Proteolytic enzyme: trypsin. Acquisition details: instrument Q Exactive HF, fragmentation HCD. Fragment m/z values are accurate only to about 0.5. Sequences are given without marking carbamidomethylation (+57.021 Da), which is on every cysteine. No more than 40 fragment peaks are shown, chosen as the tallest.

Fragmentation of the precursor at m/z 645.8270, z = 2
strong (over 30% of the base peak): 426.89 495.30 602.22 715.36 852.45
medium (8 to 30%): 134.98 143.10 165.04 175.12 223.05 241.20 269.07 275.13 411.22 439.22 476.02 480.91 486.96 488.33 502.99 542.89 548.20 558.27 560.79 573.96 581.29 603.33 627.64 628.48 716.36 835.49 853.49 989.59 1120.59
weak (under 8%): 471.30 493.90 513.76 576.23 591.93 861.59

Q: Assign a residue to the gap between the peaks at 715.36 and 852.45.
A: The step is 137.09; histidine (H) has residue mass 137.06 and matches it.

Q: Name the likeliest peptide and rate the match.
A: GLMHHLNNAQR (0.99)

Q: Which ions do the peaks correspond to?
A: 175.12 y1, 488.33 y4, 602.22 y5, 715.36 y6, 852.45 y7, 426.89 y7++, 989.59 y8, 495.30 y8++, 1120.59 y9, 560.79 y9++, 439.22 b4, 576.23 b5, 471.30 y4-NH3, 835.49 y7-NH3, 558.27 b5-H2O, 143.10 a2, 411.22 a4, 603.33 y5 13C, 716.36 y6 13C, 853.49 y7 13C